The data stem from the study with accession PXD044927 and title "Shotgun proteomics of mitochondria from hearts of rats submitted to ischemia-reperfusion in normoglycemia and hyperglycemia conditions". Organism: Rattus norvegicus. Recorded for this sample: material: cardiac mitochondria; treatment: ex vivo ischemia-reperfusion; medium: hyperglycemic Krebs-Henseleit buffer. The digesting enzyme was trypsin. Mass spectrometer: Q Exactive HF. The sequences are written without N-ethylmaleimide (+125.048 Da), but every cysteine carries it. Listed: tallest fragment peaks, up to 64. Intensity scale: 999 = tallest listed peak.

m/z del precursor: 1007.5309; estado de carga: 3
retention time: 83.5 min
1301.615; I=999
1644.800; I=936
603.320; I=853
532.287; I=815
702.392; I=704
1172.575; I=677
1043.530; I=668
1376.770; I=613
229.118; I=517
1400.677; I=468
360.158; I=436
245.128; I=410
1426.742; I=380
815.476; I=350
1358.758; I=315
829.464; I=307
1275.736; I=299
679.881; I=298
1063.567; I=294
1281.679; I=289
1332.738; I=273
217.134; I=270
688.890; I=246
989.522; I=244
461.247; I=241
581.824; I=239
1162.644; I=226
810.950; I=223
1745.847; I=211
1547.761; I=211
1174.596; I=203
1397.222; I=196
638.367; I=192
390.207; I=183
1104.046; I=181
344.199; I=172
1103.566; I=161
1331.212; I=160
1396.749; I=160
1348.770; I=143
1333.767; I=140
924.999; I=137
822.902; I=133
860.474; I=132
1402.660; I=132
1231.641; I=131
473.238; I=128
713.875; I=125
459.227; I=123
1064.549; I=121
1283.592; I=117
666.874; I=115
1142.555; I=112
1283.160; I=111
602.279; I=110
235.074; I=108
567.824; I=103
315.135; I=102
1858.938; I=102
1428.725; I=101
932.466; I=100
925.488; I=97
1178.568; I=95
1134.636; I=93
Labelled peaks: 390.207: y4 | 461.247: y5 | 532.287: y6 | 603.320: y7 | 702.392: y8 | 815.476: y9 | 1043.530: y10 | 1172.575: y11 | 1301.615: y12 | 1400.677: y13 | 1547.761: y14 | 1644.800: y15 | 822.902: y15++ | 1745.847: y16 | 1858.938: y17 | 1174.596: y21++ | 1281.679: y23++ | 1331.212: y24++ | 1396.749: y25++ | 229.118: b2 | 360.158: b3 | 459.227: b4 | 829.464: b7 | 1063.567: b9 | 1162.644: b10 | 581.824: b10++ | 1275.736: b11 | 638.367: b11++ | 1376.770: b12 | 688.890: b12++ | 810.950: b14++ | 860.474: b15++ | 924.999: b16++ | 989.522: b17++ | 1103.566: b18++ | 1283.592: y12-H2O | 1358.758: b12-H2O | 679.881: b12-H2O++ | 1348.770: a12 | 217.134: int. PF-CO | 245.128: int. PF | 344.199: int. IMV | 473.238: int. PFVE | 602.279: int. PFVEE
Best hit: DIMVTIRPHVLTPFVEECLVAAAGGTR
Estimated probability: 99%
Molecular formula: C134H218N36O39S2 | Matched intensity: 84% | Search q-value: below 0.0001 | Protein: Electrogenic aspartate/glutamate antiporter SLC25A13, mitochondrial (Slc25a13, F1LZW6) | Position in protein: 185-211 | Species: Rattus norvegicus | Measured neutral mass: 3019.571 Da